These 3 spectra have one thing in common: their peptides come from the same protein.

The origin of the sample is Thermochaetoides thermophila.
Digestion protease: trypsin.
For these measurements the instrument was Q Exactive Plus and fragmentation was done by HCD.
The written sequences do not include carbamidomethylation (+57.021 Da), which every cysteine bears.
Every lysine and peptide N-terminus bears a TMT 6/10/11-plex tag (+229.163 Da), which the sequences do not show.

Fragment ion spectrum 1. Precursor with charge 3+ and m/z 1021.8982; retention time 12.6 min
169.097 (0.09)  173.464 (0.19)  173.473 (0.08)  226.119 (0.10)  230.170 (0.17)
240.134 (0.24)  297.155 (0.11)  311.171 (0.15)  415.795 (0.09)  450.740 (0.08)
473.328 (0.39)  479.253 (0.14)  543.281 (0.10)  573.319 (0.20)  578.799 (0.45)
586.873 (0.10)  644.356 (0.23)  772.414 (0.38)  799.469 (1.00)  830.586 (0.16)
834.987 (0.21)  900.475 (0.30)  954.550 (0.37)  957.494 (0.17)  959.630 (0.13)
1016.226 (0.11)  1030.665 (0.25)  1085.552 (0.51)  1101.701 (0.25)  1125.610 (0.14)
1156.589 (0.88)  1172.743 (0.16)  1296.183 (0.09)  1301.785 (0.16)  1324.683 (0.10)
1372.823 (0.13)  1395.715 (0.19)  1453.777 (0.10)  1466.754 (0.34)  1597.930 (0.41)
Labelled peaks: y2 +PK (473.328) | y3 +K (830.586) | y3^2 (415.795) | y4 +E (959.630) | y5 +A (1030.665) | y6 +A (1101.701) | y7 +A (1172.743) | y7^2 (586.873) | y8 +E (1301.785) | y9 +A (1372.823) | y11 +PQ (1597.930) | y11^2 (799.469) | y12^2 +A (834.987) | y15^2 +PAA (954.550) | b3 +SQQ (573.319) | b4 +A (644.356) | b5 +Q (772.414) | b6 +Q (900.475) | b7 +G (957.494) | b8 +Q (1085.552) | b9 +A (1156.589) | b11 +PA (1324.683) | b12 +A (1395.715) | b13 +A (1466.754) | b22^2 (1296.183) | precursor-NH3^3 (1016.226) | int(AP) (169.097) | int(PQ) (226.119) | int(APA) (240.134) | int(QAP) (297.155) | int(APAA) (311.171) | cleaved tag (230.170)
Likeliest peptide: SQQAQQGQAPAAAPQAEAAAEKPK (confidence 0.99)

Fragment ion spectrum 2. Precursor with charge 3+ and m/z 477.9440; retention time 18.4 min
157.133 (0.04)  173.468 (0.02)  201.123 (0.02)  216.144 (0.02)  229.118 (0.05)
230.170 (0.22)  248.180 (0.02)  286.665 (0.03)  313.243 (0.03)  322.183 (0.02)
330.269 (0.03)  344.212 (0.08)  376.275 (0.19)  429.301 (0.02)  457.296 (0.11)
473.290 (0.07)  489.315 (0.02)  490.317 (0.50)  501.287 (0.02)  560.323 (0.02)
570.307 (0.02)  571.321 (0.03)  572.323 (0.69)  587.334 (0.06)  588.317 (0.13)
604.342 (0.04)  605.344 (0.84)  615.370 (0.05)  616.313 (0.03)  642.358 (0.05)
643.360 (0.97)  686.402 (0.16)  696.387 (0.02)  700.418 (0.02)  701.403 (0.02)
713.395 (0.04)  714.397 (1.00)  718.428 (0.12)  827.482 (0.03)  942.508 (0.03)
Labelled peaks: y1 +K (376.275) | y2 +N (490.317) | y3 +D (605.344) | y4 +I (718.428) | b1 +N (344.212) | b2 +L (457.296) | b3 +D (572.323) | b4 +A (643.360) | b5 +A (714.397) | b6 +I (827.482) | b7 +D (942.508) | y2-NH3 (473.290) | y3-H2O (587.334) | y3-NH3 (588.317) | y4-H2O (700.418) | y4-NH3 (701.403) | b5-H2O (696.387) | a2 (429.301) | a5 (686.402) | int(LD-CO) (201.123) | int(LD) (229.118) | cleaved tag (230.170)
Likeliest peptide: NLDAAIDNK (confidence 0.99)

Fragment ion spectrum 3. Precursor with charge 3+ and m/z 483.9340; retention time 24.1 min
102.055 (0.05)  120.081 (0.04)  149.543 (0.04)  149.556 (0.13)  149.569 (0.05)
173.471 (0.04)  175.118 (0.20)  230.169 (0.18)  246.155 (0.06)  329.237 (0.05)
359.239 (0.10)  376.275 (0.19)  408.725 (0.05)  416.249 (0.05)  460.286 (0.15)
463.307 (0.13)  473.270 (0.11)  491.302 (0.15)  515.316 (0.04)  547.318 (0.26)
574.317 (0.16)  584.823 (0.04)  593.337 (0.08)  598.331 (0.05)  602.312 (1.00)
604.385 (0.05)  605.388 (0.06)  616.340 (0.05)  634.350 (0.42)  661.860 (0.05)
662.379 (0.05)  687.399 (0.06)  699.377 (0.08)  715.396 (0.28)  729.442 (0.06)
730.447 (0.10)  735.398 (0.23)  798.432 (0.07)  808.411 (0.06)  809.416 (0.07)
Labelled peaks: y1 +R (175.118) | y2 +A (246.155) | y3 +L (359.239) | y4 +T (460.286) | y5 +S (547.318) | y6 +S (634.350) | y7 +T (735.398) | b1 +W (416.249) | b2 +G (473.270) | b3 +E (602.312) | b4 +I (715.396) | y6-H2O (616.340) | b5-H2O (798.432) | a3 (574.317) | a4 (687.399) | imm(E) (102.055) | cleaved tag (230.169)
Likeliest peptide: WGEITSSTLAR (confidence 0.99)

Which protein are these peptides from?
Polyadenylate-binding protein (CTHT_0042990, G0SAP2, Chaetomium thermophilum).

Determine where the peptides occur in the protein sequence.
NLDAAIDNK (162-170), WGEITSSTLAR (272-282), SQQAQQGQAPAAAPQAEAAAEKPK (745-768).

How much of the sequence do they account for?
Of 777 residues, they cover 44 (6%).